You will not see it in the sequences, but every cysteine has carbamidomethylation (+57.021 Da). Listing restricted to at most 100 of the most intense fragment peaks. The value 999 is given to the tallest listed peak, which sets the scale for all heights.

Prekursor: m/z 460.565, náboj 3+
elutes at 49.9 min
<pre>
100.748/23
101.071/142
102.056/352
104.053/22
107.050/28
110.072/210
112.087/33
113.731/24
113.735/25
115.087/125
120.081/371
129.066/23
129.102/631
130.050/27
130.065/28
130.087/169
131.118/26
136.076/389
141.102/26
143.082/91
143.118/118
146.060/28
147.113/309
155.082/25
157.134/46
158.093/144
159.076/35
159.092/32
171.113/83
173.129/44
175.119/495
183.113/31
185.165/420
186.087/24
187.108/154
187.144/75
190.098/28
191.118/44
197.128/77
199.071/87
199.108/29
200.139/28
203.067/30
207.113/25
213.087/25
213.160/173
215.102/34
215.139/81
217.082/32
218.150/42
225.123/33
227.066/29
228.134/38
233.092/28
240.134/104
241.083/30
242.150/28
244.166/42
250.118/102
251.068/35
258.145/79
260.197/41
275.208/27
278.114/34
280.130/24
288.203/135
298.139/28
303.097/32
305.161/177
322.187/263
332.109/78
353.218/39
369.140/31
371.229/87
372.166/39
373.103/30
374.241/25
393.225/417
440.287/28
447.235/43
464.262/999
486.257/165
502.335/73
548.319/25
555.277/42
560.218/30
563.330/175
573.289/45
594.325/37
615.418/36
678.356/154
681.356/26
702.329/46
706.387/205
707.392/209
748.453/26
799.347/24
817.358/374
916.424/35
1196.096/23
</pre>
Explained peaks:
175.119 y1
322.187 y2
393.225 y3
464.262 y4
563.330 y5
678.356 y6
258.145 b2
371.229 b3
486.257 b4
573.289 b5
702.329 b6
817.358 b7
916.424 b8
158.093 y1-NH3
305.161 y2-NH3
447.235 y4-NH3
240.134 b2-H2O
353.218 b3-H2O
555.277 b5-H2O
799.347 b7-H2O
115.087 int AA-CO
143.082 int AA
143.118 int VA-CO
171.113 int VA
187.108 int DV-CO
199.071 int SE-H2O
203.067 int N[Deamidated]S
215.102 int DV
217.082 int SE
242.150 int VAA
332.109 int N[Deamidated]SE
102.056 E immonium
112.087 R-NH3 immonium
120.081 F immonium
Candidate: KELN[Deamidated]SEDVAAFR [near certain, 99%]
Elemental formula: C59H94N16O22
Share of listed intensity explained: 53%
Bonds covered: 10 of 11
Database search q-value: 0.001
Neutral mass: 1378.673 Da

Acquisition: Digestion enzyme: trypsin. Spectra were acquired on Q Exactive.